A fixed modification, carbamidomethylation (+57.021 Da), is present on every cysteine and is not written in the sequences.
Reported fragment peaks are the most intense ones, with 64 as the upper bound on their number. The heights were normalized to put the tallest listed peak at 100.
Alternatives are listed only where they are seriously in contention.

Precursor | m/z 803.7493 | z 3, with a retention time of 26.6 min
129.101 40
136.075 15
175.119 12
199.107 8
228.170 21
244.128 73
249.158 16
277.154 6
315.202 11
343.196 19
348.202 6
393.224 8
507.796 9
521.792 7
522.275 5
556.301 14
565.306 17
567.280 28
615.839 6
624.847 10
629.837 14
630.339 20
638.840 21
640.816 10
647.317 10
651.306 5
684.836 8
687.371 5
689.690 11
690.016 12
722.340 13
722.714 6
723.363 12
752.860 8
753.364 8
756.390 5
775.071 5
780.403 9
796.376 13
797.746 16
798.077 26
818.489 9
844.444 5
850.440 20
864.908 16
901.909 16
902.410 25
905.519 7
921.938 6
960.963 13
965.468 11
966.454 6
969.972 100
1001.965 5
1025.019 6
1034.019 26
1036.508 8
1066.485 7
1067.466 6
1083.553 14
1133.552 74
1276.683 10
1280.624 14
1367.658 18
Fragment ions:
- y1 +R, 175.119
- y3 +AF, 393.224
- y5 +EE, 651.306
- y6 +A, 722.340
- y7 +K, 850.440
- y8 +D, 965.468
- y9 +A, 1036.508
- y10 +P, 1133.552
- y10++, 567.280
- y11 +F, 1280.624
- y11++, 640.816
- y12 +S, 1367.658
- y13++ +H, 752.860
- y14++ +S, 796.376
- y15++ +H, 864.908
- y17++ +PL, 969.972
- y18++ +K, 1034.019
- y19++ +V, 1083.553
- b3 +SGV, 244.128
- b4 +V, 343.196
- b8, 818.489
- b9 +S, 905.519
- b10++ +H, 521.792
- b11++ +S, 565.306
- b12 +F, 1276.683
- b12++, 638.840
- b13++ +P, 687.371
- b15++ +AD, 780.403
- b16++ +K, 844.444
- y17-H2O++, 960.963
- y18-H2O++, 1025.019
- b11-H2O++, 556.301
- b12-H2O++, 629.837
- a4, 315.202
- prec-H2O+++, 797.746
- prec-NH3+++, 798.077
- VK internal, 228.170
- PLH internal, 348.202
- b12-H2O++ 13C, 630.339
- y13++ 13C, 753.364
Top hit: SGVVKPLHSHSFPADKAEEAFR
Certainty: 99%
Calculated mass: 2408.2237 Da; Precursor error: +1.0 ppm; Share of listed intensity explained: 74%; From protein: Fatty acid synthase (fasn-1, P91871); Residues: 1913-1934; Organism: Caenorhabditis elegans; Observed mass: 2408.226 Da

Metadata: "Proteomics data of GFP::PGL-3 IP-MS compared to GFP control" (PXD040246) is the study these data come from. Organism of origin: Caenorhabditis elegans. Sample details: material: embryos; treatment: heat stress (26 °C); extract: GFP-Trap immunoprecipitation. The protease used was trypsin. Instrument and fragmentation method: Orbitrap Exploris 480, HCD.